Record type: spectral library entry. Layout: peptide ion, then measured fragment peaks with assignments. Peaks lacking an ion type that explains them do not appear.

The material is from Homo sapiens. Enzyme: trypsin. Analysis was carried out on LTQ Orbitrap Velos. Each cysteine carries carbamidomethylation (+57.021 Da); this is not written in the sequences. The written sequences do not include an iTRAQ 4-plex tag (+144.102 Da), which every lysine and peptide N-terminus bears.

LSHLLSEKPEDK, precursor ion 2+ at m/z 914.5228
291.213;999 [y1]
482.281;606 [b3]
632.333;596 [y4]
454.286;523 [a3]
145.106;372 [cleaved tag]
595.365;236 [b4]
258.192;219 [b1]
225.096;215 [int(SH)]
464.271;194 [b3-H2O]
338.180;186 [int(SHL)]
110.070;179 [imm. H]
345.223;171 [b2]
567.369;171 [a4]
406.239;155 [y2]
197.102;140 [int(SH-CO)]
614.322;139 [y4-H2O]
489.275;124 [int(SEK)]
602.359;114 [int(LSEK)]
230.197;111 [a1]
402.243;101 [int(EK)]
904.527;93 [y5]
251.148;82 [int(HL)]
223.153;81 [int(HL-CO)]
708.448;80 [b5]
517.271;70 [y3-H2O]
327.211;56 [b2-H2O]
370.259;49 [int(KP)]
777.467;43 [b6-H2O]
1233.682;41 [y8]
535.280;38 [y3]
320.169;37 [int(SHL-H2O)]
471.267;36 [int(SEK-H2O)]
451.263;34 [int(SHLL)]
906.507;24 [b7-H2O]
Probability correct: 99%

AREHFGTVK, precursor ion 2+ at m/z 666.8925
291.218;999 [y1]
484.269;294 [b3-NH3]
548.359;262 [y4]
621.330;242 [b4-NH3]
491.337;239 [y3]
695.429;214 [y5]
390.289;182 [y2]
110.072;150 [imm. H]
145.109;147 [cleaved tag]
355.226;127 [b2-NH3]
372.252;123 [b2]
658.382;117 [precursor-NH3^2]
638.356;95 [b4]
421.728;91 [b6^2]
501.294;89 [b3]
463.248;89 [b7-H2O^2]
610.359;83 [a4]
530.347;82 [y4-H2O]
832.490;78 [y6]
768.398;70 [b5-NH3]
657.888;66 [precursor-H2O^2]
216.149;59 [b1]
285.138;56 [int(HF)]
925.487;46 [b7-H2O]
267.112;44 [int(EH)]
239.116;41 [int(EH-CO)]
120.082;41 [imm. F]
257.143;41 [int(HF-CO)]
188.153;39 [a1]
249.101;38 [int(EH-H2O)]
Probability correct: 90%

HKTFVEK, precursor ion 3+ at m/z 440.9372
520.326;999 [y6^2]
291.216;779 [y1]
519.328;577 [y3]
420.259;529 [y2]
767.445;498 [y5]
402.248;419 [y2-H2O]
145.108;324 [cleaved tag]
401.746;303 [b4^2]
666.396;272 [y4]
110.071;264 [imm. H]
328.212;155 [b3^2]
434.936;149 [precursor-H2O^3]
319.205;121 [b3-H2O^2]
451.280;119 [b5^2]
277.687;106 [b2^2]
749.436;103 [y5-H2O]
511.318;84 [y6-H2O^2]
515.802;83 [b6^2]
282.169;64 [b1]
392.741;60 [b4-H2O^2]
Probability correct: 99%

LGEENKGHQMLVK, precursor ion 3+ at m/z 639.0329
291.213;999 [y1]
641.340;695 [b9^2]
829.445;647 [y12^2]
634.409;539 [y4]
633.353;531 [precursor-NH3^3]
577.310;508 [b8^2]
503.365;435 [y3]
145.106;367 [cleaved tag]
706.859;322 [b10^2]
762.463;284 [y5]
671.894;258 [y9^2]
633.024;233 [precursor-H2O^3]
444.255;218 [b3]
736.414;187 [y10^2]
745.436;184 [y5-NH3]
258.192;183 [b1]
573.299;176 [b4]
480.271;157 [b6^2]
508.782;151 [b7^2]
230.197;135 [a1]
614.872;122 [y8^2]
956.539;116 [y7]
812.935;95 [b12^2]
820.935;95 [y12-NH3^2]
450.265;87 [y6^2]
899.518;85 [y6]
727.407;83 [y10-H2O^2]
687.340;75 [b5]
110.071;59 [imm. H]
820.438;56 [y12-H2O^2]
663.381;55 [y9-NH3^2]
Probability correct: 99%

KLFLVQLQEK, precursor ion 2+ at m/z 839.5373
145.108;999 [cleaved tag]
677.461;653 [b3]
291.216;532 [y1]
531.290;494 [y3-NH3]
790.547;459 [b4]
420.259;394 [y2]
530.392;338 [b2]
649.465;331 [a3]
402.248;277 [y2-H2O]
417.307;254 [b1]
661.397;251 [y4]
762.551;218 [a4]
120.081;207 [imm. F]
502.397;194 [a2]
530.309;179 [y3-H2O]
889.622;173 [b5]
772.439;151 [y5-NH3]
509.340;129 [b6^2]
261.161;120 [int(LF)]
233.166;115 [int(LF-CO)]
228.134;113 [int(VQ)]
789.466;88 [y5]
101.071;79 [imm. Q]
888.526;78 [y6]
1017.673;71 [b6]
Probability correct: 99%